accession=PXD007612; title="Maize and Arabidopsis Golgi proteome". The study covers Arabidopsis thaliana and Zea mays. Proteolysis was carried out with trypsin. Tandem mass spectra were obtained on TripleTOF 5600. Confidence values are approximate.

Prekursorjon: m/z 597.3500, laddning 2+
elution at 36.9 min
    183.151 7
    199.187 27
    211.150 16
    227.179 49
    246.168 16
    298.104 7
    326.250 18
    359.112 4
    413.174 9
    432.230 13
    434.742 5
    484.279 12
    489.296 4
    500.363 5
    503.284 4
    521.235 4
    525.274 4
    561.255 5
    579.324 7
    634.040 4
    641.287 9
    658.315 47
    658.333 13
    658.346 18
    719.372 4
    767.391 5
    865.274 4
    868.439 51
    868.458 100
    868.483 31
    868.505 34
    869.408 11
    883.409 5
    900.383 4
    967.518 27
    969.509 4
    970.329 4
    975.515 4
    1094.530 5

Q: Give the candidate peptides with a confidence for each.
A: ILVPLPEGEAR, near certain, 99%

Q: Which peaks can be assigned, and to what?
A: {"int(PL-CO)": 183.151, "a2+": 199.187, "int(PL)": 211.150, "b2+": 227.179, "y2+": 246.168, "b3+": 326.250, "int(PEGE)": 413.174, "y4+": 432.230, "y8++": 434.742, "y9++": 484.279, "y5+": 561.255, "y6-NH3+": 641.287, "y6+": 658.315, "y8+": 868.458, "y9+": 967.518}

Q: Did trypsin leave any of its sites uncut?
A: None present.

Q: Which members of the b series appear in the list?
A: b2 and b3.